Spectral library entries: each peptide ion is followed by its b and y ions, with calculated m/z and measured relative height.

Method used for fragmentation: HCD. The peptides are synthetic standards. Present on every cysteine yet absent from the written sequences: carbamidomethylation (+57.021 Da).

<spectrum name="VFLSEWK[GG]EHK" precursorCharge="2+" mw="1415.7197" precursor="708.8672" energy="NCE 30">
<x>1057.506 247.144 1170.590 585.799 659.333 841.432 970.474 529.257 655.352 284.172 360.228 413.214 147.113 1317.659 447.260 485.741 1270.621 1004.520 1133.563 576.303</x>
<height>100 96 68 59 42 42 27 25 20 15 14 10 9 8 5 4 4 3 3 2</height>
<label>"y(7)+" "b(2)+" "y(8)+" "y(8)++" "y(9)++" "y(5)+" "y(6)+" "y(7)++" "y(4)+" "y(2)+" "b(3)+" "y(3)+" "y(1)+" "y(9)+" "b(4)+" "y(6)++" "b(9)+" "b(7)+" "b(8)+" "b(5)+"</label>
</spectrum>

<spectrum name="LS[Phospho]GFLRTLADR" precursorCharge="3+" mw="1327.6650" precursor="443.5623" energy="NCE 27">
<x>524.799 608.298 175.119 422.754 496.288 361.183 575.315 281.090 366.212 474.267 290.146</x>
<height>100 56 46 30 28 17 12 11 9 7 4</height>
<label>"y(9)++" "y(10)++" "y(1)+" "y(7)++" "y(8)++" "y(3)+" "y(5)+" "b(2)+" "y(6)++" "y(4)+" "y(2)+"</label>
</spectrum>

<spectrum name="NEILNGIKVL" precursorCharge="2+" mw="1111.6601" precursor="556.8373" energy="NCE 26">
<x>244.093 357.177 756.498 869.582 643.414 359.265 231.170 132.102 754.409 981.573 641.325 470.261</x>
<height>100 77 73 61 38 28 24 21 19 19 13 7</height>
<label>"b(2)+" "b(3)+" "y(7)+" "y(8)+" "y(6)+" "y(3)+" "y(2)+" "y(1)+" "b(7)+" "b(9)+" "b(6)+" "b(4)+"</label>
</spectrum>

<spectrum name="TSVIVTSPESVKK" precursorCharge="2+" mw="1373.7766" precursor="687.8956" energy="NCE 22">
<x>688.388 875.483 974.552 288.155 401.239 544.322 593.856 774.436 1087.636 500.308</x>
<height>100 5 4 2 2 2 2 2 2 1</height>
<label>"b(7)+" "y(8)+" "y(9)+" "b(3)+" "b(4)+" "y(10)++" "y(11)++" "y(7)+" "y(10)+" "b(5)+"</label>
</spectrum>

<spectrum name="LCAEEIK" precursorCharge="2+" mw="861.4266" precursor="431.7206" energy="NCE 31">
<x>749.350 589.319 147.113 260.197 274.122 518.282 389.239 375.179 603.244 474.202 345.159</x>
<height>100 95 40 38 20 17 12 9 7 3 2</height>
<label>"y(6)+" "y(5)+" "y(1)+" "y(2)+" "b(2)+" "y(4)+" "y(3)+" "y(6)++" "b(5)+" "b(4)+" "b(3)+"</label>
</spectrum>

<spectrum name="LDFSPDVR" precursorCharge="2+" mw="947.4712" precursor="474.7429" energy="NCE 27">
<x>720.367 274.187 486.267 835.394 229.118 573.299 243.637 376.187 463.219 175.119 360.687 389.214 418.201 287.153</x>
<height>100 57 55 54 46 45 11 7 5 4 3 2 2 1</height>
<label>"y(6)+" "y(2)+" "y(4)+" "y(7)+" "b(2)+" "y(5)+" "y(4)++" "b(3)+" "b(4)+" "y(1)+" "y(6)++" "y(3)+" "y(7)++" "y(5)++"</label>
</spectrum>

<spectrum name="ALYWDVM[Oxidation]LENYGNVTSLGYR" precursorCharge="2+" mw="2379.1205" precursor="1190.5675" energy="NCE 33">
<x>966.500 1243.607 1372.649 395.204 696.367 1129.564 1485.733 595.320 348.192 175.119 185.128 1632.769 649.298 795.436 909.479 895.402 508.288 748.366 534.271 338.182</x>
<height>100 78 76 75 71 54 50 46 39 33 27 26 25 24 23 21 20 18 10 8</height>
<label>"y(9)+" "y(11)+" "y(12)+" "y(3)+" "y(6)+" "y(10)+" "y(13)+" "y(5)+" "b(3)+" "y(1)+" "b(2)+" "y(14)+" "b(5)+" "y(7)+" "y(8)+" "b(7)+" "y(4)+" "b(6)+" "b(4)+" "y(2)+"</label>
</spectrum>

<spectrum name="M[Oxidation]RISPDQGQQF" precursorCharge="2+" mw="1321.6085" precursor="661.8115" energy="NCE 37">
<x>716.340 504.260 844.398 166.086 901.420 1029.478 304.144 294.145 417.228 358.673 451.213 422.703 301.160 515.243 579.272 1157.537</x>
<height>100 99 33 31 27 24 20 16 16 14 14 8 3 2 2 1</height>
<label>"b(6)+" "b(4)+" "b(7)+" "y(1)+" "b(8)+" "b(9)+" "b(2)+" "y(2)+" "b(3)+" "b(6)++" "b(8)++" "b(7)++" "b(5)++" "b(9)++" "b(10)++" "b(10)+"</label>
</spectrum>

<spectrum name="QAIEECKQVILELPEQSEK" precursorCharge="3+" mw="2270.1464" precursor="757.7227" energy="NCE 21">
<x>717.341 721.371 959.468 1072.552 600.308 777.913 543.766 830.425 656.850 979.991 1036.533 1185.636 200.103 313.187 359.174 536.780 494.232 1086.525 415.716 593.322 642.856 1199.609 442.230 731.303 915.469 147.113 363.187 480.238 491.246 571.272 620.289 850.948 859.398 987.456 1072.051</x>
<height>100 50 29 28 27 26 24 23 21 9 9 9 7 7 7 7 5 5 4 4 4 4 3 3 3 2 2 2 2 2 2 2 2 2 1</height>
<label>"y(6)+" "b(12)++" "y(8)+" "y(9)+" "b(10)++" "b(13)++" "b(9)++" "y(7)+" "b(11)++" "y(16)++" "y(17)++" "y(10)+" "b(2)+" "b(3)+" "y(6)++" "y(9)++" "b(8)++" "b(9)+" "y(7)++" "y(10)++" "y(11)++" "b(10)+" "b(4)+" "b(6)+" "y(15)++" "y(1)+" "y(3)+" "y(8)++" "y(4)+" "b(5)+" "y(5)+" "y(14)++" "b(7)+" "b(8)+" "y(18)++"</label>
</spectrum>

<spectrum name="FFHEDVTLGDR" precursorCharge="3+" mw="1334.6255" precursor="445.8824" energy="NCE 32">
<x>347.167 460.251 175.119 676.273 561.299 775.341 432.203 338.640 230.629 290.146 876.389 521.252 438.698 904.437 281.153 295.144 660.367</x>
<height>100 74 37 37 29 17 16 10 5 5 5 3 2 2 1 1 1</height>
<label>"y(3)+" "y(4)+" "y(1)+" "b(5)+" "y(5)+" "b(6)+" "b(3)+" "b(5)++" "y(4)++" "y(2)+" "b(7)+" "y(9)++" "b(7)++" "y(8)+" "y(5)++" "b(2)+" "y(6)+"</label>
</spectrum>

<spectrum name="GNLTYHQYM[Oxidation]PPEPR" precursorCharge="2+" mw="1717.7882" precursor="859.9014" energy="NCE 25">
<x>595.320 272.172 1033.477 1170.536 905.419 1124.483 585.772 686.326 814.384 667.303 717.827 774.369 977.448 742.355 1333.599 386.203 1447.631 285.156 175.119 172.072 831.391 549.267</x>
<height>100 55 53 53 52 50 47 41 34 32 28 23 21 20 17 15 15 12 9 5 5 3</height>
<label>"y(5)+" "y(2)+" "y(8)+" "y(9)+" "y(7)+" "b(9)+" "y(9)++" "b(6)+" "b(7)+" "y(10)++" "y(11)++" "y(12)++" "b(8)+" "y(6)+" "y(10)+" "b(4)+" "b(12)+" "b(3)+" "y(1)+" "b(2)+" "y(13)++" "b(5)+"</label>
</spectrum>